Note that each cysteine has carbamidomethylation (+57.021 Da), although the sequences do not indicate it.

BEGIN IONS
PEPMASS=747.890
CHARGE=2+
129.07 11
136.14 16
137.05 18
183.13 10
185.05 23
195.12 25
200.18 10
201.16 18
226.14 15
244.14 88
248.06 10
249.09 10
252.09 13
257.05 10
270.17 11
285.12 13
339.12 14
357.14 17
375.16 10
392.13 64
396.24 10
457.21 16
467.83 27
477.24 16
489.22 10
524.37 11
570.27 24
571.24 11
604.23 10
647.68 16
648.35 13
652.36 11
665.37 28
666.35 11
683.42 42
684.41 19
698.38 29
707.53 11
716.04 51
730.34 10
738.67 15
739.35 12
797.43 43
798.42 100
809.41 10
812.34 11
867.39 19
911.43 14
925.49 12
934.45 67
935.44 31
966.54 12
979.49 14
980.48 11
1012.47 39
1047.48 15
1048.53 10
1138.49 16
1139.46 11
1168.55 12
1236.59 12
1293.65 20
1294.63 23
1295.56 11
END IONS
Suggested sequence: VTSCIHNILSGQR(+10.01) - 0.99
Modifications: a heavy SILAC label on R13 | Backbone bonds with an ion: 8 of 12 | Protein's organism: Homo sapiens | Precursor neutral mass: 1493.765 Da | Stretches of unproven order: V1-T2, S3-C4, S10-Q12
Annotation:
934.45: y8
797.43: y7
683.42: y6
935.44: y8 13C
698.38: b6 or y12^2
665.37: y6-18
467.83: y8^2
570.27: y5
1294.63: y11
185.05: y1
1293.65: b12-17
684.41: y6 13C
201.16: b2
457.21: y4
1047.48: y9
925.49: b8
270.17: b3-18
571.24: y5 13C
1295.56: y11 13C
524.37: y9^2
812.34: b7
1048.53: y9 13C
183.13: b2-18

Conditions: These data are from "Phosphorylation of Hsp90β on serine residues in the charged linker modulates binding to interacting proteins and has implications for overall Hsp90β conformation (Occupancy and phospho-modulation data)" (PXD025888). Material from Homo sapiens was analysed. MS instrument: Orbitrap Fusion. Fragment masses are of low resolution, good to about 0.5 m/z.